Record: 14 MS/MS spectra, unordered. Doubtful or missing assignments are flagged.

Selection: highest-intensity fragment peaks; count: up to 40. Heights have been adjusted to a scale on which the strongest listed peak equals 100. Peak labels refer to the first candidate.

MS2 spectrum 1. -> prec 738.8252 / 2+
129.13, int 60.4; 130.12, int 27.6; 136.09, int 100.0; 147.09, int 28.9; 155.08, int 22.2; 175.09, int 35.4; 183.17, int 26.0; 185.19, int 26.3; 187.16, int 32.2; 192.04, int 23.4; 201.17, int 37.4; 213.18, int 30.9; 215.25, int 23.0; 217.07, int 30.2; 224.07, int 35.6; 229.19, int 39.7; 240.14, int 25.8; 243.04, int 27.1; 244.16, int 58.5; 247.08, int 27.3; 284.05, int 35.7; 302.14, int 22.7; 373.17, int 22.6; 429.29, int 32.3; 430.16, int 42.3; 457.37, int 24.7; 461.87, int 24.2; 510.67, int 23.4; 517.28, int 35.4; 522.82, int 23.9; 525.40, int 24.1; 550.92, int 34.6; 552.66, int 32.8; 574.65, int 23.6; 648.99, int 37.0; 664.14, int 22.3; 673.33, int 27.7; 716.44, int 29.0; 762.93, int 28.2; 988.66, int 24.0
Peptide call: unassigned
Precursor neutral mass: 1475.636 Da

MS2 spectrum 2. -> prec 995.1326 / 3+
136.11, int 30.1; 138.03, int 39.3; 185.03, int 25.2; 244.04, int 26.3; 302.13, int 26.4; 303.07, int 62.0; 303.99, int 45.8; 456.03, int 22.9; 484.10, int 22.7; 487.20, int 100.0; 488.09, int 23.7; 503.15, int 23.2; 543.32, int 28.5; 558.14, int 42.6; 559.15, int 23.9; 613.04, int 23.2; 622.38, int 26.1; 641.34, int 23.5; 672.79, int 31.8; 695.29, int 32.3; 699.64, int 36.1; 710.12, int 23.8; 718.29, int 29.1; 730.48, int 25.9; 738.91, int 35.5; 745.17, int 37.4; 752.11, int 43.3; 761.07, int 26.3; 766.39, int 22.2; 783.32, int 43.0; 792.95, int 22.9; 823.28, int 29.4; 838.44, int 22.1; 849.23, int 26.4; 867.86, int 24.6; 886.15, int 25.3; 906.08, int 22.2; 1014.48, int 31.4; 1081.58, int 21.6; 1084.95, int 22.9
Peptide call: no peptide assigned
Precursor neutral mass: 2982.376 Da

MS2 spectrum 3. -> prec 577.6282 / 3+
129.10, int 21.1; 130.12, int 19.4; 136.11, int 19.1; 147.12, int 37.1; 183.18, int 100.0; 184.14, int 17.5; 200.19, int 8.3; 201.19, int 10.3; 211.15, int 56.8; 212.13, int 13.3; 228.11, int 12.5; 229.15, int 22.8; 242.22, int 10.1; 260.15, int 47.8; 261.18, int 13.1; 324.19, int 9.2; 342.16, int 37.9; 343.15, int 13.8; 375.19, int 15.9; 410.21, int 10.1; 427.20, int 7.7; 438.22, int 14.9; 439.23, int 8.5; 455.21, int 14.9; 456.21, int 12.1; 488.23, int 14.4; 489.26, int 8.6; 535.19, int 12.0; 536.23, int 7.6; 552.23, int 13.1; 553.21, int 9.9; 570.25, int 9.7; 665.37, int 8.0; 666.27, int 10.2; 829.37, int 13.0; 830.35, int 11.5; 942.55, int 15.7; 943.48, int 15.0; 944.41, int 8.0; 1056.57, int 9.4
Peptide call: none found
Precursor neutral mass: 1729.863 Da

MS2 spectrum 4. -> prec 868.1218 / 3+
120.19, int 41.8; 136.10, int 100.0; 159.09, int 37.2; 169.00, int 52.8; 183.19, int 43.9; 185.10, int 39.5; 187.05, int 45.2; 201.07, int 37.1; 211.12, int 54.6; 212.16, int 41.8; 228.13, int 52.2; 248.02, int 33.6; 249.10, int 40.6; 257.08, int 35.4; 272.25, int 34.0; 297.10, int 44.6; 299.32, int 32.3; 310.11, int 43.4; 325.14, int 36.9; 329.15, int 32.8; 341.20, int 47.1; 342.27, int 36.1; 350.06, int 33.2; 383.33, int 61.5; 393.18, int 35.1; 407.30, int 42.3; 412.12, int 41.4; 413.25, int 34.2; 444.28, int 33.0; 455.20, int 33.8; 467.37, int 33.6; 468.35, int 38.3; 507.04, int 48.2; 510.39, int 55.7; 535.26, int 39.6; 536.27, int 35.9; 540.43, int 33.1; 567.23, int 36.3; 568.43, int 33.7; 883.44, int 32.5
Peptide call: unassigned
Precursor neutral mass: 2601.344 Da

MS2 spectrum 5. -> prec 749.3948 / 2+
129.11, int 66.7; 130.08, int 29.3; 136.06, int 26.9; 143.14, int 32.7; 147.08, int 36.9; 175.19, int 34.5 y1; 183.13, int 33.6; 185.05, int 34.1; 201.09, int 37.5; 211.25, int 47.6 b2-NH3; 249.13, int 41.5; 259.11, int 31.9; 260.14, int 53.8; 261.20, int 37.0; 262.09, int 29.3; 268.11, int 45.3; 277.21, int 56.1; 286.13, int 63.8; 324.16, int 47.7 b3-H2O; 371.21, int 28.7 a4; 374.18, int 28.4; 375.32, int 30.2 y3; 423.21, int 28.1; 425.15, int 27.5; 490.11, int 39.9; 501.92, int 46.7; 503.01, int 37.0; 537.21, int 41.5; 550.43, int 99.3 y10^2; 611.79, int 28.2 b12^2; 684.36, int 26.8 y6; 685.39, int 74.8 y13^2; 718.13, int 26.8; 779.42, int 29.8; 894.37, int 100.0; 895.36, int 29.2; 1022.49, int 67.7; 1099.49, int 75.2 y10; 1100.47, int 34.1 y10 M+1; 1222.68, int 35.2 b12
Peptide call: KVNGKSLSGAT[Phospho]VTR
Confidence: 55%
Lower-ranked matches: KVNGKSLS[Phospho]GATVTR, probability 10%; KVNGKS[Phospho]LSGATVTR, probability 10%
The doubt is over which residue is modified.
Precursor neutral mass: 1496.775 Da

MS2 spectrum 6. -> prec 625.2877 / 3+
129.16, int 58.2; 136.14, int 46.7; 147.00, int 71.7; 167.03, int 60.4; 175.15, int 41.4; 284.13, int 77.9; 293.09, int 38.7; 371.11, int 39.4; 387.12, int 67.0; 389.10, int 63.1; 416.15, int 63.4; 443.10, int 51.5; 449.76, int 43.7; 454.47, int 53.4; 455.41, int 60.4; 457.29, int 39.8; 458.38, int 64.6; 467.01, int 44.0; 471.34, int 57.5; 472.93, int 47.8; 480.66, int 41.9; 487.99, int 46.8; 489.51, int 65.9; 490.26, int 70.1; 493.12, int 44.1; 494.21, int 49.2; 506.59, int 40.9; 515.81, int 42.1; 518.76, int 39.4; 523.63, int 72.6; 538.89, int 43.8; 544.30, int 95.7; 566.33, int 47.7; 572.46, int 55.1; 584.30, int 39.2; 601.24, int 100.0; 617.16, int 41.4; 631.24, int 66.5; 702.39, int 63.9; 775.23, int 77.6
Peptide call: no confident match
Precursor neutral mass: 1872.841 Da

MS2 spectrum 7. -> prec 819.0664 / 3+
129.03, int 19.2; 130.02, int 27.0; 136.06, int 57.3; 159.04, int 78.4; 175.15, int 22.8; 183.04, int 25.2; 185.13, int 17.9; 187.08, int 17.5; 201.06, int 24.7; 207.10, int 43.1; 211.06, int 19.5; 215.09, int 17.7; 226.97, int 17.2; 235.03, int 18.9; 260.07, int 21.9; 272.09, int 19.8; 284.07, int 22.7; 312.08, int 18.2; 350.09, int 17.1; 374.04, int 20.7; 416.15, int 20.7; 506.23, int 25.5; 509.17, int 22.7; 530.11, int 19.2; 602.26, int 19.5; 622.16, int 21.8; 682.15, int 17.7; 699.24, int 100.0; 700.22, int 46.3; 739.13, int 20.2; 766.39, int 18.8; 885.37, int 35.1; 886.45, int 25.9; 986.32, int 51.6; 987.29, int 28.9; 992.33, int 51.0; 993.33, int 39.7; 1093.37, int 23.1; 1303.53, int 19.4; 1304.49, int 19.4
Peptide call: no reliable match
Precursor neutral mass: 2454.177 Da

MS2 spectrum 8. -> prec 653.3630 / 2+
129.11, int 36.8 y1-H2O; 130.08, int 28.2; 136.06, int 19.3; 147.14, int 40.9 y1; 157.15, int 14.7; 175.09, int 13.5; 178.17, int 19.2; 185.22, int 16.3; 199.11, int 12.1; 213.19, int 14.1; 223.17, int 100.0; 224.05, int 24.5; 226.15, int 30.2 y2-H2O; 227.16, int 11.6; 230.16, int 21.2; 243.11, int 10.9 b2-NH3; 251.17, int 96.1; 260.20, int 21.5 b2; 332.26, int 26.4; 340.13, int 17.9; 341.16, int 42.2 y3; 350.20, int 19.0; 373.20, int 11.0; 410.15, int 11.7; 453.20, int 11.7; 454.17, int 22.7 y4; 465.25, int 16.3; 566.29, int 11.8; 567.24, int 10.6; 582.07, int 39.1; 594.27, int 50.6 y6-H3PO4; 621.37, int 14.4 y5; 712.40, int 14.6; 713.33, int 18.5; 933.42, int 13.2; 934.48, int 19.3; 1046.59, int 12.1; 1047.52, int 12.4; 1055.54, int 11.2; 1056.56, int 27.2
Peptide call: KMKPKAS[Phospho]LPPK at M+1
Confidence: 98%
Lower-ranked matches: n/a
Modifications: phosphorylation on S7; Protein: 2'-5'-oligoadenylate synthase 2 (Oas2, E9Q9A9); Precursor neutral mass: 1304.711 Da (M+1 peak)

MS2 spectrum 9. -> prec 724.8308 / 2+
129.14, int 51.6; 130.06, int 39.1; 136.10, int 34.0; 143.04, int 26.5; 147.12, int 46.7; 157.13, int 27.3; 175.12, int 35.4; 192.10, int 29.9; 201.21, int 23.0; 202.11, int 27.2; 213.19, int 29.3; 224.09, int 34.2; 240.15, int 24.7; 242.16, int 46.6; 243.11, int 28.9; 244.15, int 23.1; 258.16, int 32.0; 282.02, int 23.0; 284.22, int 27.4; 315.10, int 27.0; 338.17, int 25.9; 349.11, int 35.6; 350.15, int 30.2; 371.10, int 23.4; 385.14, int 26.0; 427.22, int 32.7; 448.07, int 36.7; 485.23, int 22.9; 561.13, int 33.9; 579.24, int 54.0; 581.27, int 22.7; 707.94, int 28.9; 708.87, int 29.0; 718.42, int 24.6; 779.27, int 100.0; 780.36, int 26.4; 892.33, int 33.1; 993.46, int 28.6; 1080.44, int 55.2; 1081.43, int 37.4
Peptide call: unassigned
Precursor neutral mass: 1447.647 Da

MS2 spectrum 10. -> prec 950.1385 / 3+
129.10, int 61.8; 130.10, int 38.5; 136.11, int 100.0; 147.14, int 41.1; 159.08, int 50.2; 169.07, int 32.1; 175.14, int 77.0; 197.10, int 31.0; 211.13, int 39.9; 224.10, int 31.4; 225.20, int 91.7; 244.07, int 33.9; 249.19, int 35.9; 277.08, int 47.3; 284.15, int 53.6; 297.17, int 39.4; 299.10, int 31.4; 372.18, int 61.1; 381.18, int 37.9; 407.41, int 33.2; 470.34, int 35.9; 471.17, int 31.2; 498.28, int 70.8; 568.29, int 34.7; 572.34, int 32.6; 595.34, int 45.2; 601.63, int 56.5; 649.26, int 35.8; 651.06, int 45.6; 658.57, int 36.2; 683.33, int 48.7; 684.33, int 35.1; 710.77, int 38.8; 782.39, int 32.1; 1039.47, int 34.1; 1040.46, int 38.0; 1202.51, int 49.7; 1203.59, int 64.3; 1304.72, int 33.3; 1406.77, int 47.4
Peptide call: unknown
Precursor neutral mass: 2847.394 Da

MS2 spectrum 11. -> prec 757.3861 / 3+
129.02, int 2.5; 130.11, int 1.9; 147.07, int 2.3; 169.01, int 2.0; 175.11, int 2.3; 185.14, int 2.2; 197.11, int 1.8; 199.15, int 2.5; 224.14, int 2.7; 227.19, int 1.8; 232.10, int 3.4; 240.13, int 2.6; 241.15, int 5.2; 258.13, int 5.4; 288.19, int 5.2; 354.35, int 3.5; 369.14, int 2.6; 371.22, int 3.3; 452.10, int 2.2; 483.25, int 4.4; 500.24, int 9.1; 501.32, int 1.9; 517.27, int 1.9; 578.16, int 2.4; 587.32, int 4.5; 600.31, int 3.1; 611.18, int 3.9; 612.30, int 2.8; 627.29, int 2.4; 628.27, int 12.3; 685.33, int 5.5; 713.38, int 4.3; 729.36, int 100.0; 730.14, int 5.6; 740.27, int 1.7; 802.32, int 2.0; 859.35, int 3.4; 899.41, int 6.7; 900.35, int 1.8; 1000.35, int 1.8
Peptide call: no reliable match
Precursor neutral mass: 2269.136 Da

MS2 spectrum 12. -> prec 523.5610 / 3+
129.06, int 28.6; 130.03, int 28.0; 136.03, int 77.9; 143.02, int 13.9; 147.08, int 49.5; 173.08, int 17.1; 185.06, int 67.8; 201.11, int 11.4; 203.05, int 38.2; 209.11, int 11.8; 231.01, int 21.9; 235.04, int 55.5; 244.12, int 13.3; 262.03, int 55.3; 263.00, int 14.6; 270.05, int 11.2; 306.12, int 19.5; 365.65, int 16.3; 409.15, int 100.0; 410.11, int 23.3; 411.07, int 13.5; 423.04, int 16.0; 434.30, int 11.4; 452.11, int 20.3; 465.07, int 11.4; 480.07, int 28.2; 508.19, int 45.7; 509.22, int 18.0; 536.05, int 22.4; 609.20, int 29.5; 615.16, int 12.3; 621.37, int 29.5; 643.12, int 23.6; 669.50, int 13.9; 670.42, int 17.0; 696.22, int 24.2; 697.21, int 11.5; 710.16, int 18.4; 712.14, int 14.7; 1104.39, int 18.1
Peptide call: unassigned
Precursor neutral mass: 1567.661 Da

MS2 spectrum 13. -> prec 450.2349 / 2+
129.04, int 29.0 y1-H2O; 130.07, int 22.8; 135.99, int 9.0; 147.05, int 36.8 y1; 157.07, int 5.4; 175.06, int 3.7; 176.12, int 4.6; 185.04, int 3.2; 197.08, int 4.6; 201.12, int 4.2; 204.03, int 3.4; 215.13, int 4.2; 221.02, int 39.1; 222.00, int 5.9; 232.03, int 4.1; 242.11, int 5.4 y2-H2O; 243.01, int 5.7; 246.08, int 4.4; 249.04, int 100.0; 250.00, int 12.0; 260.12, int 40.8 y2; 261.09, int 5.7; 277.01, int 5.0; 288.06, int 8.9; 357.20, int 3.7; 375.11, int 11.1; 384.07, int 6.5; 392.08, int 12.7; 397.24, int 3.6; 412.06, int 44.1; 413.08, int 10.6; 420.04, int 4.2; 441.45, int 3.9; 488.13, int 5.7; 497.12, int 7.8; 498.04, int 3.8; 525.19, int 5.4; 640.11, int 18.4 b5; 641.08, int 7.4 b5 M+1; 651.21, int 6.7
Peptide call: FT[Phospho]PITIK
Confidence: 60%
Lower-ranked matches: FTPIT[Phospho]IK, probability 30%
The doubt is over which residue is modified.
Precursor neutral mass: 898.455 Da

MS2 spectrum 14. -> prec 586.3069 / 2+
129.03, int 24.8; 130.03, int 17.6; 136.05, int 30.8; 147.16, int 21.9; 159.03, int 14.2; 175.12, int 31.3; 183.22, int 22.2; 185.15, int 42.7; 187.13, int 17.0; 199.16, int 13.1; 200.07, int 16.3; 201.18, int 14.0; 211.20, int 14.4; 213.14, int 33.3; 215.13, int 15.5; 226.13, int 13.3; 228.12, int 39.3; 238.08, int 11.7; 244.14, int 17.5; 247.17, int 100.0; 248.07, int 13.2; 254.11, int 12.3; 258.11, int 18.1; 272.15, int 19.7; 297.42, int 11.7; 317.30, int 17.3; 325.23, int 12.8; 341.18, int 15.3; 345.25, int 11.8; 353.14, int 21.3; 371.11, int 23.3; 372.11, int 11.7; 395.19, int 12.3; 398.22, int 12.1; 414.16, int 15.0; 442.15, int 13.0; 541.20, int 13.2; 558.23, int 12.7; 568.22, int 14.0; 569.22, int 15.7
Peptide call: unassigned
Precursor neutral mass: 1170.599 Da

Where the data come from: Derived from Mus musculus. Run on Orbitrap Fusion Lumos. Expect fragment mass errors of up to 0.5 m/z.